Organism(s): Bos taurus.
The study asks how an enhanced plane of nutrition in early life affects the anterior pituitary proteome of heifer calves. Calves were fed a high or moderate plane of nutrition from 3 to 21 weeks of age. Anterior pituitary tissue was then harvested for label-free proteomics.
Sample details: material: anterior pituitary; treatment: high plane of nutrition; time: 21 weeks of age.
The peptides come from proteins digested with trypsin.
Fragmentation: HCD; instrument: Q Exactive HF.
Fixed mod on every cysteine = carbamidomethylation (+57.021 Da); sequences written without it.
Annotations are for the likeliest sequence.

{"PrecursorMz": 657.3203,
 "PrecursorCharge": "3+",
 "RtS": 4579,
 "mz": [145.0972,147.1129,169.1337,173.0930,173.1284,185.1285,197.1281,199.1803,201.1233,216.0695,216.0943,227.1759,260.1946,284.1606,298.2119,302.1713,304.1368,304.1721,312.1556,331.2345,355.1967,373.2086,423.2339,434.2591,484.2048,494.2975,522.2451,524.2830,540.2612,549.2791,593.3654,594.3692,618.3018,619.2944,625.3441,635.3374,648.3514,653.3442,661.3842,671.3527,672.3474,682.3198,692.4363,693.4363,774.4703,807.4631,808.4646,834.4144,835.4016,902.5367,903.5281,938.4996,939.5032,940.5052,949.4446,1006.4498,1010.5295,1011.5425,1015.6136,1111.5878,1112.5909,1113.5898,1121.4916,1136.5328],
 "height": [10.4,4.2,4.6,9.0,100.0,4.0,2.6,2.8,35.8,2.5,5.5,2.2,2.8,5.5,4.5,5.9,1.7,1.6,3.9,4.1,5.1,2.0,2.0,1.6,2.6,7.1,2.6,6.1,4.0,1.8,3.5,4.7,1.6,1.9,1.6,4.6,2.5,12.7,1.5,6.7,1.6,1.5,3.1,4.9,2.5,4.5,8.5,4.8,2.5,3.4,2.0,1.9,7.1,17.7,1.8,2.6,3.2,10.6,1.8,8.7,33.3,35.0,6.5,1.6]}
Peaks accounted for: y3 +FTR = 423.2339; y4 +T = 524.2830; y5 +F = 671.3527; y6 +Y = 834.4144; y7 +D = 949.4446; y9 +DG = 1121.4916; b5 = 540.2612; b6 +I = 653.3442; b11 = 1136.5328; b5-H2O = 522.2451; b6-H2O = 635.3374
Peptide call: IHGMTIPVDGDYFTFTR [very likely]
Intensity explained: 12%
Bonds covered: 8 of 16
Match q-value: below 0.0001
Protein match: Aldehyde dehydrogenase 1 family member A2 (ALDH1A2, G3X6U1)
Organism: Bos taurus
Neutral mass: 1968.939 Da
Residues whose order the peaks leave open: I1-T5, P7-V8, D9-G10, F15-R17
Probable second peptide in the scan: TVTAMDVVYALK, 2+, precursor 655.85. Ions: y1 = 147.1129; b2 = 201.1233; y2 = 260.1946; b3 = 302.1713; y3 = 331.2345; b4 = 373.2086; y4 = 494.2975; y5 = 593.3654; y6 = 692.4363; y7 = 807.4631; y8 = 938.4996